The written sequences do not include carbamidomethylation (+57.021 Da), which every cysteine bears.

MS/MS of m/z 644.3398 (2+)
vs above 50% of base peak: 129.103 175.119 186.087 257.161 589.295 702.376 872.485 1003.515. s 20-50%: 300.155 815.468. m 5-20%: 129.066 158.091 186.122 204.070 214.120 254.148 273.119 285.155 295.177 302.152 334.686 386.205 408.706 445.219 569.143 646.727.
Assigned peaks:
175.12	y1 +R
589.30	y5
702.38	y6 +L
815.47	y7 +I
872.49	y8 +G
1003.52	y9 +M
129.07	b2 +AG
186.09	b3 +G
285.16	b4 +V
273.12	y2-NH3
386.21	y3-NH3
158.09	a3
257.16	a4
214.12	internal GGV
300.16	internal LGE
302.15	internal MGI
Peptide: AGGVMGILGELDR (confidence 99%)
Mods: none; Share of listed intensity explained: 79%; Source protein: Dihydroxy-acid dehydratase (ilvD, B4F1U3); Protein positions: 329-341; Measured neutral mass: 1286.665 Da; Residues the ladder does not order: A1-G2, G9-D12

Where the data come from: Organisms in this study: Candida albicans and Proteus mirabilis HI4320. Sample details: strain: HI4320; medium: KBM cell culture medium; treatment: none (unconditioned medium); time: 5 h. Protease for the digest: trypsin. Data were collected on Q Exactive HF.